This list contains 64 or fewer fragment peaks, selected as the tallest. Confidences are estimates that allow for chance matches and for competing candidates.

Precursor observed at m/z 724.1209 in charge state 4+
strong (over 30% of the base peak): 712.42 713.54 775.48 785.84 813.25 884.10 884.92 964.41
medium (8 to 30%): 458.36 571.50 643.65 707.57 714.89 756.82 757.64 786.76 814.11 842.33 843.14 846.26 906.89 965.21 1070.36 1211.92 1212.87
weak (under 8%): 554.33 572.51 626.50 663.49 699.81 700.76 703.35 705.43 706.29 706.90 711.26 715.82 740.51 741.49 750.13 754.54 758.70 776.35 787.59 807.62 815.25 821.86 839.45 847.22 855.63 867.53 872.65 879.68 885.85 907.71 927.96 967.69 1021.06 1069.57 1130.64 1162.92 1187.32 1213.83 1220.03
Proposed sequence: IMNVIGEPIDEIGDFVTDHYLPIHR
Est. probability: 90%
Modified residues: none
Formula: C131H201N33O39S
Monoisotopic mass: 2892.4480 Da
Share of listed intensity explained: 33%
Bond coverage: 9 of 24
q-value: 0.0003
Order not shown by the fragments: I1-M2, G6-E7, P8-I9, G13-R25
Fragment ions:
785.84,y(13)^2+
842.33,y(14)^2+
906.89,y(15)^2+
964.41,y(16)^2+
775.48,y(20)^3+
846.26,y(22)^3+
884.10,y(23)^3+
458.36,b(4)
571.50,b(5)
757.64,b(7)
967.69,b(9)
1211.92,b(11)
572.51,b(5) isotope
758.70,b(7) isotope
1212.87,b(11) isotope

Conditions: Species sampled: Selaginella moellendorffii. Conditions of this sample: run type: fraction series; material: green tissue; extract: native protein extract, size exclusion chromatography; fraction: SEC fraction 04. The proteins underwent trypsin digestion. The experiment used Orbitrap Fusion Lumos as its mass spectrometer. Fragment tolerance: 0.5 m/z.